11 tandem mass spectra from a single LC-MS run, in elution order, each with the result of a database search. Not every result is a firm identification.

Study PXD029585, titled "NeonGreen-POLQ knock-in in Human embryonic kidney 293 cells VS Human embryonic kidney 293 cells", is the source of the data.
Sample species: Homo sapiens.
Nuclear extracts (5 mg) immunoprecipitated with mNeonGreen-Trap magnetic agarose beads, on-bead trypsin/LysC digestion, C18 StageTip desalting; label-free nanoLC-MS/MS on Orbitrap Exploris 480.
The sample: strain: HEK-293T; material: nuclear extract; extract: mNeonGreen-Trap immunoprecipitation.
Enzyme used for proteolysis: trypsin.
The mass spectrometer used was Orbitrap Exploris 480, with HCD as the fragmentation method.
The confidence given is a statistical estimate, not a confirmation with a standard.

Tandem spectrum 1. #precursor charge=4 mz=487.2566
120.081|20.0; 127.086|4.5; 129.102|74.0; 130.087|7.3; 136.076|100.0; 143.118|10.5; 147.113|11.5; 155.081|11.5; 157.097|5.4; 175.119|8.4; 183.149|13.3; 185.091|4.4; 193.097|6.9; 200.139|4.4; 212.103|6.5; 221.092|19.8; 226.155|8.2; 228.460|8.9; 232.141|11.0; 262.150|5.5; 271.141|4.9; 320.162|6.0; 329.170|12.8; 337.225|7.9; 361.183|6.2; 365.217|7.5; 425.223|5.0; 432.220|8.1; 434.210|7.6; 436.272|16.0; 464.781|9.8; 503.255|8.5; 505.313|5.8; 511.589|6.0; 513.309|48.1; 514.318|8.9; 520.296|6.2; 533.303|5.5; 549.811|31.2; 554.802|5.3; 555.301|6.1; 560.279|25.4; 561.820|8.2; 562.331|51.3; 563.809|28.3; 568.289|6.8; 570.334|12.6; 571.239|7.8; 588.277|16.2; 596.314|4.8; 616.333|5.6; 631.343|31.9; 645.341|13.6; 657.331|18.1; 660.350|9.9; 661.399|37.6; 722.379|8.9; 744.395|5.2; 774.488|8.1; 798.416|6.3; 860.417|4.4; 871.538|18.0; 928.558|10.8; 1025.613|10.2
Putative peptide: SPRLPFR(me)GNSYPGAAEGR
Estimated confidence: 0.45
Not ruled out: SPR(me)LPFRGNSYPGAAEGR, probability 0.40
The site of the modification is ambiguous.
Fragment ions under the best match: 175.119 y1, 232.141 y2, 361.183 y3, 432.220 y4, 503.255 y5, 560.279 y6, 657.331 y7, 329.170 y7(2+), 185.091 b2, 520.296 b9(2+), 563.809 b10(2+), 645.341 b11(2+), 722.379 b13(2+), 320.162 y7-H2O(2+), 554.802 b10-H2O(2+), 555.301 b10-NH3(2+), 157.097 a2, 120.081 immonium F, 136.076 immonium Y

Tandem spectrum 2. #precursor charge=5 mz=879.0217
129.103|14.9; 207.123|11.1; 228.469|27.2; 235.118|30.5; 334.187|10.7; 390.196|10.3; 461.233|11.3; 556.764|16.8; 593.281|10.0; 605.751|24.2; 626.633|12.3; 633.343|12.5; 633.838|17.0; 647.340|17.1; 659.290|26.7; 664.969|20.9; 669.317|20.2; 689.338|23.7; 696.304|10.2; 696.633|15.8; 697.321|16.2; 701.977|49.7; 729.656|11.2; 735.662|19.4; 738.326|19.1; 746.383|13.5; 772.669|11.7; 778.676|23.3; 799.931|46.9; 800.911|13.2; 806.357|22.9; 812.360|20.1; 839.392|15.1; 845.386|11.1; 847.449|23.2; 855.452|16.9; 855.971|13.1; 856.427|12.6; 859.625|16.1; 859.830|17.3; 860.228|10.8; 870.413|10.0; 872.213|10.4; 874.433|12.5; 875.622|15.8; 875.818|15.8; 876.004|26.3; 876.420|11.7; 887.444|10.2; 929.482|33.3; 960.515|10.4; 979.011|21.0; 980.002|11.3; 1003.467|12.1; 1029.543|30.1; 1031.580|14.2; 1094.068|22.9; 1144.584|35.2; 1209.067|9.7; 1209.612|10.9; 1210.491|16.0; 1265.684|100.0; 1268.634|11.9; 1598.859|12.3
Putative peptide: S(ph)RSAGDRWVDHKPASNMQTETVMQPHVPHAITVSVANEK
Estimated confidence: 0.45
Not ruled out: SRS(ph)AGDRWVDHKPASNMQTETVMQPHVPHAITVSVANEK, probability 0.40
The site of the modification is ambiguous.
Fragment ions under the best match: 390.196 y3, 461.233 y4, 647.340 y6, 847.449 y8, 1031.580 y10, 1265.684 y12, 633.343 y12(2+), 1598.859 y15, 799.931 y15(2+), 929.482 y17(2+), 979.011 y18(2+), 1029.543 y19(2+), 1094.068 y20(2+), 1144.584 y21(2+), 1210.491 b10, 605.751 b10(2+), 738.326 b12(2+), 659.290 b17(3+), 701.977 b18(3+), 735.662 b19(3+), 778.676 b20(3+), 812.360 b21(3+), 845.386 b22(3+), 129.103 y1-H2O, 855.452 y16-NH3(2+), 556.764 b10-H3PO4(2+), 689.338 b12-H3PO4(2+), 1003.467 b18-H3PO4(2+), 875.622 precursor-NH3(5+), 207.123 PH-CO internal, 235.118 PH internal, 334.187 PHV internal, 875.818 precursor-NH3(5+) M+1

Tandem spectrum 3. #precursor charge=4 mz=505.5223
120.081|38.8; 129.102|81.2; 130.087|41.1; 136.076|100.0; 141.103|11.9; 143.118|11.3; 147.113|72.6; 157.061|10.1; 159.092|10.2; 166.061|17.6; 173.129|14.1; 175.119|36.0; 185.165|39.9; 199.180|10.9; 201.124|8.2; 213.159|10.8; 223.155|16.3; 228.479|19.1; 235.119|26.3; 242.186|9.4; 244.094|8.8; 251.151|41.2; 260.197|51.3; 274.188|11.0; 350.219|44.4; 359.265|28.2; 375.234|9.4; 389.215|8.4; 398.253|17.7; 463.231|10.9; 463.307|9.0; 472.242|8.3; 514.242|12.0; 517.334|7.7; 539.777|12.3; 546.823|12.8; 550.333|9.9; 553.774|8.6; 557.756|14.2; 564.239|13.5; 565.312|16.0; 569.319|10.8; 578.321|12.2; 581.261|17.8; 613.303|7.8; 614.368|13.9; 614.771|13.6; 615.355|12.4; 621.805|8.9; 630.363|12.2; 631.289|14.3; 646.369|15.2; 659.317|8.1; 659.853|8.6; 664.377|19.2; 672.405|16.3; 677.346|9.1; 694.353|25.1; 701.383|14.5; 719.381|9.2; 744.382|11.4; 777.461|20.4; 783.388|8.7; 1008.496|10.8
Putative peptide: VIHLSNLPHSGYS(-h2o)DSAVLK
Estimated confidence: 0.55
Not ruled out: VIHLSNLPHSGYSD(-h2o)SAVLK, probability 0.25; VIHLSNLPHS(-h2o)GYSDSAVLK, probability 0.05
The site of the modification is ambiguous.
Fragment ions under the best match: 147.113 y1, 260.197 y2, 359.265 y3, 517.334 y5, 701.383 y7, 1008.496 y10, 621.805 y12(2+), 213.159 b2, 350.219 b3, 463.307 b4, 550.333 b5, 664.377 b6, 777.461 b7, 578.321 b11(2+), 659.853 b12(2+), 694.353 b13(2+), 129.102 y1-H2O, 130.087 y1-NH3, 242.186 y2-H2O, 613.303 y12-NH3(2+), 646.369 b6-H2O, 569.319 b11-H2O(2+), 185.165 a2, 173.129 LS-CO internal, 201.124 LS internal, 223.155 IH-CO internal, 235.119 PH internal, 251.151 IH internal, 136.076 immonium Y

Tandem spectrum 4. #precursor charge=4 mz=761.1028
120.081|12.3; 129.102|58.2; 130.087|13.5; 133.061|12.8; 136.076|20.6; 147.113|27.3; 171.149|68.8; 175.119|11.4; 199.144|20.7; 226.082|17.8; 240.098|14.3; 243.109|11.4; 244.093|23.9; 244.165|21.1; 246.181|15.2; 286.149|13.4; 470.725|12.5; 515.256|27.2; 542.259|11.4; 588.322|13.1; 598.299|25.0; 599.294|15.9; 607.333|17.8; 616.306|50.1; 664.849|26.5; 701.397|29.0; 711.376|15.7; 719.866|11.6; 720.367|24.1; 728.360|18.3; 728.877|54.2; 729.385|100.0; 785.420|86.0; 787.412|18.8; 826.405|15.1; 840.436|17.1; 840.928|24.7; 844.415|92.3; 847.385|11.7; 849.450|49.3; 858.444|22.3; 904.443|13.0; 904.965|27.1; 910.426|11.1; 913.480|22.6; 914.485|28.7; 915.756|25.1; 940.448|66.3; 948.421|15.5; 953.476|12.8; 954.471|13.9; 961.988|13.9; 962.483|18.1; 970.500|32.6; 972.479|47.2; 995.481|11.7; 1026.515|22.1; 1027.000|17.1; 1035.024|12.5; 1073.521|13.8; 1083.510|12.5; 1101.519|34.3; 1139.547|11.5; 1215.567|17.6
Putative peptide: no confident match

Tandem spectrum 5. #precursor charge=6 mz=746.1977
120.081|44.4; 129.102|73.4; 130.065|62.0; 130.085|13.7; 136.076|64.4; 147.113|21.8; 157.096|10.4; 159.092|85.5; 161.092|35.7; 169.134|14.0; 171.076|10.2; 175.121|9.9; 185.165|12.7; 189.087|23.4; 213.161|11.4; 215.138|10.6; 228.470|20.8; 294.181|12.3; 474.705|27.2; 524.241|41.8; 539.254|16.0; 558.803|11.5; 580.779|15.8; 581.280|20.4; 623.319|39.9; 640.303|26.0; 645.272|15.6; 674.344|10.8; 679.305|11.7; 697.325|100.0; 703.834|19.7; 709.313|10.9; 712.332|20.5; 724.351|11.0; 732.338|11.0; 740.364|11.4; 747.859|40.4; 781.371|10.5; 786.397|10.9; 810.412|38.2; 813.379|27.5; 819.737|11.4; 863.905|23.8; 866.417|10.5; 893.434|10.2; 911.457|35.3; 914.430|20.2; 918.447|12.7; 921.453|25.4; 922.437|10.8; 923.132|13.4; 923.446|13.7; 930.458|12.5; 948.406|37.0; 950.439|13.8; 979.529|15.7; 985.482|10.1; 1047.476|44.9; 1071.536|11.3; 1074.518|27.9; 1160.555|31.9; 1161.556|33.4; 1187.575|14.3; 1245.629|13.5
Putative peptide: RPPNSVVTQHEPAGQNEKPVGSFWTTMAEEDEQRLFTEK with an M+2 precursor
Estimated confidence: 0.90
Not ruled out: none
Fragment ions: 147.113 y1, 712.332 y11(2+), 747.859 y12(2+), 813.379 y13(2+), 863.905 y14(2+), 914.430 y15(2+), 979.529 b9, 558.803 b10(2+), 1245.629 b11, 623.319 b11(2+), 921.453 b17(2+), 985.482 b18(2+), 819.737 b23(3+), 129.102 y1-H2O, 130.085 y1-NH3, 703.834 y11-NH3(2+), 120.081 immonium F, 159.092 immonium W

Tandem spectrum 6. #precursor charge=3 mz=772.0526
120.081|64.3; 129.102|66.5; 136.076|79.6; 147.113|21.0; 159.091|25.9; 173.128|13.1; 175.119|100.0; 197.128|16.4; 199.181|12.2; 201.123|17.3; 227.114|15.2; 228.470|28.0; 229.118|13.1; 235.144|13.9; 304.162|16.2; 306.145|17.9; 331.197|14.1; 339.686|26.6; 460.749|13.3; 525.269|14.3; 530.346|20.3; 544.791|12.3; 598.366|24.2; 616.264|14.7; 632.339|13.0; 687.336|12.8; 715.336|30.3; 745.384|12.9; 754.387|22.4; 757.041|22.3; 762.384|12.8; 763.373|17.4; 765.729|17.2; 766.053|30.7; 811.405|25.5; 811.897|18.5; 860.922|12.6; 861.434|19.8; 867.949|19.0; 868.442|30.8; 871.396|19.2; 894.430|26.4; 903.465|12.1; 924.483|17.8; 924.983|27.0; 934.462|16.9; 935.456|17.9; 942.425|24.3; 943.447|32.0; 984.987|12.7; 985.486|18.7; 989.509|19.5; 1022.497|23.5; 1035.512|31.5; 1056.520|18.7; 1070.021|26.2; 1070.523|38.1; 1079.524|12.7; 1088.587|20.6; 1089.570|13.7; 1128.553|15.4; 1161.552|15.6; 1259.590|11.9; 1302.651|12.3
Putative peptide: SRTTFTAEQLEELERAFER with an M+1 precursor
Estimated confidence: 0.99
Not ruled out: none
Fragment ions: 175.119 y1, 304.162 y2, 339.686 y5(2+), 460.749 y7(2+), 525.269 y8(2+), 860.922 y14(2+), 934.462 y15(2+), 984.987 y16(2+), 1035.512 y17(2+), 894.430 b8, 1022.497 b9, 1070.021 b18(2+), 903.465 y7-NH3, 1161.552 y9-NH3, 227.114 b2-NH3, 120.081 immonium F, 985.486 y16(2+) M+1, 1070.523 b18(2+) M+1

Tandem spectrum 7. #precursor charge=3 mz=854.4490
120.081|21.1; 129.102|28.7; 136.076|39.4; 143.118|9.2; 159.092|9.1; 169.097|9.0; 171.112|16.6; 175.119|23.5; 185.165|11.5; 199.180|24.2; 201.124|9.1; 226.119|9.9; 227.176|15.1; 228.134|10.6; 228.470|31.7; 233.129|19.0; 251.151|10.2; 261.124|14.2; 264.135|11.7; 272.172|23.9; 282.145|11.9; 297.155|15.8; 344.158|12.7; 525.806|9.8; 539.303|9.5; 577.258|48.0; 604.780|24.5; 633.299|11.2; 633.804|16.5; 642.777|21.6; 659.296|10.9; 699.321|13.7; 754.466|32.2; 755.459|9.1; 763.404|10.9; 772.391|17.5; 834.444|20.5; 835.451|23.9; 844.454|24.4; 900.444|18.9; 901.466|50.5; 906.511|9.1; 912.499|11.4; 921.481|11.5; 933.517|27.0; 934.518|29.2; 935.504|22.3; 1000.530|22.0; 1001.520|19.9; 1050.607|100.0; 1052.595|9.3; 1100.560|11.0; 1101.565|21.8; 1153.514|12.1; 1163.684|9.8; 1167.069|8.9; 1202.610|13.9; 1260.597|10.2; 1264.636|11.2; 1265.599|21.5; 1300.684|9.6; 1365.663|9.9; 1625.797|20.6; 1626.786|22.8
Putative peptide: LILSSKDDEIIEYQQMLHNLR with an M+3 precursor
Estimated confidence: 0.65
Not ruled out: none
Fragment ions: 175.119 y1, 539.303 y4, 1202.610 y9, 901.466 y14(2+), 227.176 b2, 1001.520 b9, 199.180 a2, 136.076 immonium Y

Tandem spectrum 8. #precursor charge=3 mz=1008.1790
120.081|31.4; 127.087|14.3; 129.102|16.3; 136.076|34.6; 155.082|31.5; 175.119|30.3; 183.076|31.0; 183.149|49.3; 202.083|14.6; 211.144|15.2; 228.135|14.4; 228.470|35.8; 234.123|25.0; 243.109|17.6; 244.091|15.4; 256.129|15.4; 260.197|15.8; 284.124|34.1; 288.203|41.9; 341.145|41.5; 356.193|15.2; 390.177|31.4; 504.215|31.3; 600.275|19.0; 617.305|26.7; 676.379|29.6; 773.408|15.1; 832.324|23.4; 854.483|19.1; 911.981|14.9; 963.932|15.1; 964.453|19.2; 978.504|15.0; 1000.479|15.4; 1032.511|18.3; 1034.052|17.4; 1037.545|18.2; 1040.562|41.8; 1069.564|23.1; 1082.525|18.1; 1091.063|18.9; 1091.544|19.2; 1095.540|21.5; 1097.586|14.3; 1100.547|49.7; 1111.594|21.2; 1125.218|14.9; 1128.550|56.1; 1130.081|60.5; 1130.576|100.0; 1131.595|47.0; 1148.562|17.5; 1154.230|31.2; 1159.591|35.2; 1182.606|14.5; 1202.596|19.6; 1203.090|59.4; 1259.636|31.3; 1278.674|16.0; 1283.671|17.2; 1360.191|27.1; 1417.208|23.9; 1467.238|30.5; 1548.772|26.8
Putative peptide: NFQNIFPPSATLHLS(fo)NIPPSVSEEDLK
Estimated confidence: 0.10
Not ruled out: NFQNIFPPS(fo)ATLHLSNIPPSVSEEDLK, probability 0.10; NFQNIFPPSAT(fo)LHLSNIPPSVSEEDLK, probability 0.05
The site of the modification is ambiguous.
Fragment ions under the best match: 260.197 y2, 1100.547 y10, 1130.081 y21(2+), 390.177 b3, 504.215 b4, 617.305 b5, 129.102 y1-H2O, 600.275 b5-NH3, 234.123 a2, 120.081 immonium F, 1130.576 y21(2+) M+1

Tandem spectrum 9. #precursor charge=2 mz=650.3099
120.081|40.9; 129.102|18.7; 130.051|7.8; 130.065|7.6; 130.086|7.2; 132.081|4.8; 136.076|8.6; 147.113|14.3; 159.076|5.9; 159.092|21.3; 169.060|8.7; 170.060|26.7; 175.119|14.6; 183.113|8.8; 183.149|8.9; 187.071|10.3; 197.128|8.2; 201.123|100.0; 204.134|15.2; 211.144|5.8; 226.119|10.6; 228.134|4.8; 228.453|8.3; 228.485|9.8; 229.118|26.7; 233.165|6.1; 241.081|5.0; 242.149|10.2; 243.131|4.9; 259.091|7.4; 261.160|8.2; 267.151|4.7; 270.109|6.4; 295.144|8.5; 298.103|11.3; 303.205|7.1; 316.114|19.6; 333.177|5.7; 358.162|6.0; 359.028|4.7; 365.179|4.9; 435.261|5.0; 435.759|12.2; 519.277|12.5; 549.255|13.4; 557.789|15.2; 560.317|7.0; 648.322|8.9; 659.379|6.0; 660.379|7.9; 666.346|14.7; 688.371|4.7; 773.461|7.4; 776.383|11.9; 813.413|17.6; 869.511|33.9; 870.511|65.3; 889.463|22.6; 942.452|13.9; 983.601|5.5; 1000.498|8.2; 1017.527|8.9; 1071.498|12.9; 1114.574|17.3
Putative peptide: DLEEFFS(fo)TVGK
Estimated confidence: 0.65
Not ruled out: DLEEFFST(fo)VGK, probability 0.25
The site of the modification is ambiguous.
Fragment ions under the best match: 147.113 y1, 204.134 y2, 303.205 y3, 519.277 y5, 666.346 y6, 813.413 y7, 942.452 y8, 1071.498 y9, 229.118 b2, 358.162 b3, 129.102 y1-H2O, 130.086 y1-NH3, 201.123 a2, 120.081 immonium F

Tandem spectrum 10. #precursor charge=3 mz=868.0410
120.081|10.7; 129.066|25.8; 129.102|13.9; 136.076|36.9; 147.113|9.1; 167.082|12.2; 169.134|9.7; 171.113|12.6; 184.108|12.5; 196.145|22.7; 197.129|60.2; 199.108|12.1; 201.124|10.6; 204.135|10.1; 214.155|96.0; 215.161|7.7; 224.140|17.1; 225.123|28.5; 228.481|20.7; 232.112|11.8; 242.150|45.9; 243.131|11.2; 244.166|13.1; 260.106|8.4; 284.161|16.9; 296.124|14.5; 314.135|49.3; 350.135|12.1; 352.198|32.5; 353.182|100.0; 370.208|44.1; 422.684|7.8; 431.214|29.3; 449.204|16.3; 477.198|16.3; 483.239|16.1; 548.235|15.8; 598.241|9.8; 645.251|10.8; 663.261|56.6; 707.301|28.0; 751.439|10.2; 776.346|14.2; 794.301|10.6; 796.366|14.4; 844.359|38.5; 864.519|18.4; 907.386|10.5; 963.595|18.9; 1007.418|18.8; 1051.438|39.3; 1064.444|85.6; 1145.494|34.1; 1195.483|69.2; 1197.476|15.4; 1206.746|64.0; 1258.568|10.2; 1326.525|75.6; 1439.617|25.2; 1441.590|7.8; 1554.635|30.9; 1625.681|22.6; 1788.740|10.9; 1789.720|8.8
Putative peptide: no peptide assigned

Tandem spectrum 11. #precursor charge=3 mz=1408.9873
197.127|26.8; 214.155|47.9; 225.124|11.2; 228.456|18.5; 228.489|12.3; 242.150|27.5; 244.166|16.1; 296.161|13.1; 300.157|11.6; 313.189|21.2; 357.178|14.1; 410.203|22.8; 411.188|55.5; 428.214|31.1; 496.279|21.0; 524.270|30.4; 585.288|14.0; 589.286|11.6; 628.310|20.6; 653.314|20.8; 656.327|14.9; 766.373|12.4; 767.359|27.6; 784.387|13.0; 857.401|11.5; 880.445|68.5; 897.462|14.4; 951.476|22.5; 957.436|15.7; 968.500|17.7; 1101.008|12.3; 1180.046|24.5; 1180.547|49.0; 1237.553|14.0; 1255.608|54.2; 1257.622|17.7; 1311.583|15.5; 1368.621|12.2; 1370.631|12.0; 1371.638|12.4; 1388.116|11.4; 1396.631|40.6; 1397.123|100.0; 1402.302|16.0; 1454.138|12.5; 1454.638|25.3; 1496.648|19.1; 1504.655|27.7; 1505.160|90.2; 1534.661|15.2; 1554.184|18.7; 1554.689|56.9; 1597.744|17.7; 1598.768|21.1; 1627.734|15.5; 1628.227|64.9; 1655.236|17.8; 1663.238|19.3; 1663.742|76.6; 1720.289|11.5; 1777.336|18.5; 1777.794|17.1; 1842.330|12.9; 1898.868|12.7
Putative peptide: QLADLENLAFVTDGNFDSASSLNSDNLDAGNRQACPLCPK with an M+1 precursor
Estimated confidence: 0.55
Not ruled out: QLADLENLAFVTDGNFDSASSLNSDN(deam)LDAGNRQACPLCPK, probability 0.15; QLADLENLAFVTDGN(deam)FDSASSLNSDNLDAGNRQACPLCPK, probability 0.10; QLADLENLAFVTDGNFDSASSLN(deam)SDNLDAGNRQACPLCPK, probability 0.10
The 1 Da shift has two readings: isotope or deamidation.
Fragment ions under the best match: 244.166 y2, 1257.622 y12, 1777.794 y34(2+), 1842.330 y35(2+), 1898.868 y36(2+), 242.150 b2, 313.189 b3, 428.214 b4, 784.387 b7, 897.462 b8, 968.500 b9, 585.288 y11-NH3(2+), 1496.648 y29-H2O(2+), 1655.236 y32-H2O(2+), 225.124 b2-NH3, 296.161 b3-NH3, 410.203 b4-H2O, 411.188 b4-NH3, 524.270 b5-NH3, 653.314 b6-NH3, 766.373 b7-H2O, 767.359 b7-NH3, 880.445 b8-NH3, 951.476 b9-NH3, 214.155 a2, 300.157 LAD internal, 357.178 LEN internal